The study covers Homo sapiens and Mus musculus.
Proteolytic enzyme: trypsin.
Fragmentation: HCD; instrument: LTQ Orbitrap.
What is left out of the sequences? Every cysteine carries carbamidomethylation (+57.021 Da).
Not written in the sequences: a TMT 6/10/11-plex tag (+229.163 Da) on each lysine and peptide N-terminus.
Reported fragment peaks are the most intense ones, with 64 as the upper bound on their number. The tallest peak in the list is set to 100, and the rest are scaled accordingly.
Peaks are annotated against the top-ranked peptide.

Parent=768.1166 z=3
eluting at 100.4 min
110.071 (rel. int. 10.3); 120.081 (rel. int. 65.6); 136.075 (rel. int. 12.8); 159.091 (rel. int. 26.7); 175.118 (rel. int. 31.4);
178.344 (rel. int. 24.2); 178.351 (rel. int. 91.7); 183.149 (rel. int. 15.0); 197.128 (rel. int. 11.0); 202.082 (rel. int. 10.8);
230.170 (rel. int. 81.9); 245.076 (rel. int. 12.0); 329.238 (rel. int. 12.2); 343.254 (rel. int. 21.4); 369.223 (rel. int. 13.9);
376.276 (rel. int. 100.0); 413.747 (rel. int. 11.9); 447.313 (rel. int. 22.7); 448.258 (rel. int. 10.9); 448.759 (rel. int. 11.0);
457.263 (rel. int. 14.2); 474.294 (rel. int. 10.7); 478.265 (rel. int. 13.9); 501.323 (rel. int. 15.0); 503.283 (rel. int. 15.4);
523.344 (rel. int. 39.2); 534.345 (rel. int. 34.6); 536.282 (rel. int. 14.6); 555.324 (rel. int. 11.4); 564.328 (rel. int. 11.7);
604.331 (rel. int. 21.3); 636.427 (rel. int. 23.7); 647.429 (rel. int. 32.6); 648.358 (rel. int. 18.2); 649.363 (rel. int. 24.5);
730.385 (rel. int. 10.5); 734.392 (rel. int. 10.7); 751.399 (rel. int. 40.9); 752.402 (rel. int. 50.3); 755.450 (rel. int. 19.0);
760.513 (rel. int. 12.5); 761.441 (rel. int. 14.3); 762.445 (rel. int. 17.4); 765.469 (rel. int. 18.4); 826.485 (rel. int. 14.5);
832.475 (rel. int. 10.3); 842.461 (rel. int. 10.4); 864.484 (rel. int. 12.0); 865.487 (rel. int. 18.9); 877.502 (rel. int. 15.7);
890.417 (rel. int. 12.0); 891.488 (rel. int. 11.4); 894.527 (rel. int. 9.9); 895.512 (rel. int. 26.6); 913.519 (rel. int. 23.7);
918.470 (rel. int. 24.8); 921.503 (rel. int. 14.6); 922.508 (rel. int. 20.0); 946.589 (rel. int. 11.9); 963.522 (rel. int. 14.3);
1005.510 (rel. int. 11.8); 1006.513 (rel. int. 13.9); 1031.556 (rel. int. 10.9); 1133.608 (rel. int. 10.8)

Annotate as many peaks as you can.
376.276  y1+ +K
447.313  y2+ +A
534.345  y3+ +S
647.429  y4+ +L
760.513  y5+ +I
946.589  y6+ +W
329.238  b1+ +V
755.450  b5+
826.485  b6+ +A
913.519  b7+ +S
895.512  b7-H2O+
762.445  precursor-NH3+++
159.091  W immonium
230.170  whole tag

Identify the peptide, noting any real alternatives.
VPVTEASITASAWILSAK (99%)